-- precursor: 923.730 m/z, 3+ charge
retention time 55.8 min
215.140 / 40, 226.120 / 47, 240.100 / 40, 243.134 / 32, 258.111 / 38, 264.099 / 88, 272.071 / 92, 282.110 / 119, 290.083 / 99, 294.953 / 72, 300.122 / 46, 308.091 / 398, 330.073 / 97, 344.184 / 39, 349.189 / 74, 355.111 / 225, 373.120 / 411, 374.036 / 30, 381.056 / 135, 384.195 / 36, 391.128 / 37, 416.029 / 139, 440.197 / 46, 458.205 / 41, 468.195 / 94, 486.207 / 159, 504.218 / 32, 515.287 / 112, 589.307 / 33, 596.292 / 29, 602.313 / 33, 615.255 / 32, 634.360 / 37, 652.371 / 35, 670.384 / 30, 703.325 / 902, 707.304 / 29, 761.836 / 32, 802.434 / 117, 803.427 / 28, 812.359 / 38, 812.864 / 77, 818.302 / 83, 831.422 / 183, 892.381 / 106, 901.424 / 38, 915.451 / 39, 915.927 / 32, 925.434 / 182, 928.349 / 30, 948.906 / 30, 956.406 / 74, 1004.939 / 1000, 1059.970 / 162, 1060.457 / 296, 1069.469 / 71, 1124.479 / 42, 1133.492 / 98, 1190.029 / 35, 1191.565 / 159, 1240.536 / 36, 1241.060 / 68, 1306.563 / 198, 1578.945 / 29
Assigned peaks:
y(6) 703.33
y(7) +K 831.42
y(10) +C[Carbamidomethyl]SL 1191.57
y(10) 2+ 596.29
y(13) 2+ +SED 761.84
y(14) 2+ +T 812.36
y(15) 2+ +C[Carbamidomethyl] 892.38
y(16) 2+ +Q 956.41
y(17) 2+ +P 1004.94
y(19) 2+ +EQ 1133.49
y(20) 2+ +L 1190.03
y(21) 2+ +T 1240.54
b(2) +EC[Carbamidomethyl] 290.08
b(3) +T 391.13
b(4) +L 504.22
y(18)-H2O 2+ 1059.97
y(18)-NH3 2+ 1060.46
y(19)-H2O 2+ 1124.48
b(2)-H2O 272.07
b(3)-H2O 373.12
b(4)-H2O 486.21
b(5)-H2O 615.26
TL internal 215.14
QP internal 226.12
EQ-H2O internal 240.10
LE internal 243.13
EQ internal 258.11
TLE internal 344.18
Interpretation: EC[Carbamidomethyl]TLEQPQC[Carbamidomethyl]TSEDC[Carbamidomethyl]SLKPSC[Carbamidomethyl]SPR (0.99)
Modifications: carbamidomethylation on C2, carbamidomethylation on C9, carbamidomethylation on C14 and carbamidomethylation on C20
Calculated mass: 2768.1510 Da
Explained intensity: 59%
Bond coverage: 11 of 22
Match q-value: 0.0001
Species: Ixodes scapularis
Order not shown by the fragments: E1-C2, E5-Q6, S11-D13, C14-L16, P18-R23

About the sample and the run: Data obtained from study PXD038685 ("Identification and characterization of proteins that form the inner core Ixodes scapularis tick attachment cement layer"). Organisms in this study: Ixodes scapularis and Oryctolagus cuniculus. Laser-captured cement from skin cryosections extracted in urea buffer, reduced (TCEP), alkylated (iodoacetamide), trypsin-digested in solution; nanoflow reversed-phase C18 LC-MS/MS on Easy NanoLC II with Q Exactive, searched against tick and rabbit proteins. The sample: extract: urea protein extract, trypsin digest. Protein cleavage by trypsin. The instrument was Q Exactive HF.